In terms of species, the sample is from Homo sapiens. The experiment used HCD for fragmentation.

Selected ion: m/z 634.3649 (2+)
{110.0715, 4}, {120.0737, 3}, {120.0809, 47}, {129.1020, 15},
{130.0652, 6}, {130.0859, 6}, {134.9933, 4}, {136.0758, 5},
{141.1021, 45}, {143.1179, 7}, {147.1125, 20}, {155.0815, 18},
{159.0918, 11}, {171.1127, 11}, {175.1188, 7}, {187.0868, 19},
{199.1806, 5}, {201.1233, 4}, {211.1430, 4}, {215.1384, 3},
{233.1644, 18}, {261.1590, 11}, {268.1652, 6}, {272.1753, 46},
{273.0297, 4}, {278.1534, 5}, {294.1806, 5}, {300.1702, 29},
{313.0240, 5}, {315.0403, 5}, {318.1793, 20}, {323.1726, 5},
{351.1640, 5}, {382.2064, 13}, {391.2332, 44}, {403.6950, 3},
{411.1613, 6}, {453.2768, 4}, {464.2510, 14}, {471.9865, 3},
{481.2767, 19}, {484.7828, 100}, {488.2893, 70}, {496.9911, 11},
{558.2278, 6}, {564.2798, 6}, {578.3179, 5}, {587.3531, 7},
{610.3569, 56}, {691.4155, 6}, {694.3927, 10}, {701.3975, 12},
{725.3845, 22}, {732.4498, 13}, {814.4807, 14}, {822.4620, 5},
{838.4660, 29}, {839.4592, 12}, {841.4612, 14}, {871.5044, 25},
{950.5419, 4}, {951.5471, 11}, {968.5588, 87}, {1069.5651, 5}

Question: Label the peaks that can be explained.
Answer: y1-H2O at 129.1020, y1-NH3 at 130.0859, int. GL-CO at 143.1179, y1 at 147.1125, int. PG at 155.0815, imm. W at 159.0918, int. GL at 171.1127, int. PL at 211.1430, int. PGL at 268.1652, a2 at 272.1753, y2 at 278.1534, y5²⁺ at 294.1806, b2 at 300.1702, int. PGLN at 382.2064, y3 at 391.2332, int. PGLNV at 481.2767, y9²⁺ at 484.7828, y4 at 488.2893, y5 at 587.3531, y6 at 701.3975, y7 at 814.4807, y8 at 871.5044, y9 at 968.5588

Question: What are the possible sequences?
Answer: {"LWPGLNVPLMK": "99%"}

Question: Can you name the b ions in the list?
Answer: b2.

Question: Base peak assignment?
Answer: m/z 484.7828 is identified as y9²⁺, representing the last 9 residues (PGLNVPLMK), charge 2+.

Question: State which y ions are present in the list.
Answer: y1, y2, y3, y4, y5, y6, y7, y8 and y9.